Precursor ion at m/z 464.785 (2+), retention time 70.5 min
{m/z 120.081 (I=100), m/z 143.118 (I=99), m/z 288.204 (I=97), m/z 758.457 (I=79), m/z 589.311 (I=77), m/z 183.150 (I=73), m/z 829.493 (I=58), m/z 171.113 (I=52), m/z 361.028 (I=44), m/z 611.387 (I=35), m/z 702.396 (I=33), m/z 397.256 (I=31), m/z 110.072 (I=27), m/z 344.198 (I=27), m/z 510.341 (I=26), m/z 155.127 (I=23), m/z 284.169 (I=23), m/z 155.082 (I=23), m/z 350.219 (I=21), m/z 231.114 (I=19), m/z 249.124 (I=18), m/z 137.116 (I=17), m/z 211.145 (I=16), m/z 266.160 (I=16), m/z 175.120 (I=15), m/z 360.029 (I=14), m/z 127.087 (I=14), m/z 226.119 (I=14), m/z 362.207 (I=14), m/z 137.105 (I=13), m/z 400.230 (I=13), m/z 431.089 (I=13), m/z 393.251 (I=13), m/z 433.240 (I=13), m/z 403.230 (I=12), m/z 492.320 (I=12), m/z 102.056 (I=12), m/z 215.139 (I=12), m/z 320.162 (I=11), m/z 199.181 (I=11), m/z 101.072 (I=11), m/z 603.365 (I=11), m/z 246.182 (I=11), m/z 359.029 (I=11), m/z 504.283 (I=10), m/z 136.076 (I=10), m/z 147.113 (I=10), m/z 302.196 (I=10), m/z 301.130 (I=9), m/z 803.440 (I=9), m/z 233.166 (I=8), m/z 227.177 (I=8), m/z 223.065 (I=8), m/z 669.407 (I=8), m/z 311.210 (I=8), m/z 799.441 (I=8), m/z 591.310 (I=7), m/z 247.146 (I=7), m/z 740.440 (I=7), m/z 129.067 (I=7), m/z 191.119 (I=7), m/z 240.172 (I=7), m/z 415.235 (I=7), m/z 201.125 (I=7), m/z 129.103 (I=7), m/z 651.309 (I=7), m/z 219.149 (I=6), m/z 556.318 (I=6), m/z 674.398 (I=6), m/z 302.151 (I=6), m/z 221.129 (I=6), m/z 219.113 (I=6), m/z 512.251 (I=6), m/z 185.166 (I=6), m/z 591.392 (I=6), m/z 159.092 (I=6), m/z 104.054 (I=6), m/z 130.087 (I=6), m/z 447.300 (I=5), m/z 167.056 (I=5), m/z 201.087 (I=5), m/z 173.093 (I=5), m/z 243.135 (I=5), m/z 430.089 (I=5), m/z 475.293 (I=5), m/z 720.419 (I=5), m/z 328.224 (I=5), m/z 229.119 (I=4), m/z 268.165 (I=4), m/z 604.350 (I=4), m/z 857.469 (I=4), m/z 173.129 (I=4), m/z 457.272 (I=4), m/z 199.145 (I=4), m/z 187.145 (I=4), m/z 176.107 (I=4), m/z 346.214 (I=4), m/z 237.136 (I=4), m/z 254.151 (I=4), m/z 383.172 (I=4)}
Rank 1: VAFTLLEK[Label:13C(6)15N(2)], probability 99%
PTMs: a heavy SILAC label on K8
Theoretical neutral mass: 927.5521 Da
Explained intensity: 40%
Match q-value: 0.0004
Protein: Synaptobrevin homolog YKT6 (YKT6, O15498)
Protein positions: 89-96
Precursor neutral mass: 927.555 Da
Explained peaks: 155.13 (y1); 284.17 (y2); 397.26 (y3); 510.34 (y4); 611.39 (y5); 758.46 (y6); 829.49 (y7); 171.11 (b2); 137.12 (y1-H2O); 266.16 (y2-H2O); 740.44 (y6-H2O); 143.12 (a2); 302.15 (AFT-H2O internal); 320.16 (AFT internal); 328.22 (TLL internal); 344.20 (FTL-H2O internal); 362.21 (FTL internal); 475.29 (FTLL internal); 102.06 (E immonium); 120.08 (F immonium)

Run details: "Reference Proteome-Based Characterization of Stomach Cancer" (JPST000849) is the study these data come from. The sample was obtained from Homo sapiens. The sample: strain: SNU-16; material: cells; health: stomach cancer; fraction: fraction 6. The proteins underwent trypsin digestion. Acquired on Q Exactive with HCD.